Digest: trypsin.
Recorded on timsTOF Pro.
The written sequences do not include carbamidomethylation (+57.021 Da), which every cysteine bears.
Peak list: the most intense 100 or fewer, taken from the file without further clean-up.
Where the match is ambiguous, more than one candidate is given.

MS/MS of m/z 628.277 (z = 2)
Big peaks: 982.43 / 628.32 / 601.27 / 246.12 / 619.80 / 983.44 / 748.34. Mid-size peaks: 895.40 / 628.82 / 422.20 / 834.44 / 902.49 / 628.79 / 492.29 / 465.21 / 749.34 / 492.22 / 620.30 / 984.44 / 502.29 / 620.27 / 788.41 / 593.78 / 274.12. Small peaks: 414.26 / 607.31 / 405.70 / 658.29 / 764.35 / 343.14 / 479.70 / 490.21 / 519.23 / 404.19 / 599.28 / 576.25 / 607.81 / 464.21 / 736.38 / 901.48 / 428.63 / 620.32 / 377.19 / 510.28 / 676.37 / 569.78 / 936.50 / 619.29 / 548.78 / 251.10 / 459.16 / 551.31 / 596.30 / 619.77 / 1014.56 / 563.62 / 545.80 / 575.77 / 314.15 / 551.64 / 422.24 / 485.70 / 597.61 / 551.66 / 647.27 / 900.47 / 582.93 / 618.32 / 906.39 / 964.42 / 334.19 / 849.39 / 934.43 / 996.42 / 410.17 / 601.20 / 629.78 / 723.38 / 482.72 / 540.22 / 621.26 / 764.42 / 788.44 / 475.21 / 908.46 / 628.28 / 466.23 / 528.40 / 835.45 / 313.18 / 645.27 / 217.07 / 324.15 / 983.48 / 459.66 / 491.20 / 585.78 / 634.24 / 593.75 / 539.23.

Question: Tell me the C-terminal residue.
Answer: It is lysine (K).

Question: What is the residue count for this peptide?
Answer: 10 residues.

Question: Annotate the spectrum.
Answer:
| m/z | ion |
|---|---|
| 464.21 | y4 |
| 601.27 | y5 +H |
| 748.34 | y6 +F |
| 895.40 | y7 +F |
| 982.43 | y8 +S |
| 274.12 | b2 +CI |
| 964.42 | y8-H2O |
| 482.72 | y8-H2O^2 |
| 343.14 | b3-H2O |
| 490.21 | b4-H2O |
| 246.12 | a2 |
| 619.77 | p-NH3^2 |
| 620.27 | p-NH3^2 iso1 |
| 749.34 | y6 iso1 |
| 983.44 | y8 iso1 |
| 984.44 | y8 iso2 |

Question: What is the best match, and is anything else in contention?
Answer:
- CISFFHGMEK, probability 99%

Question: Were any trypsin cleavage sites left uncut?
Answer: No missed sites.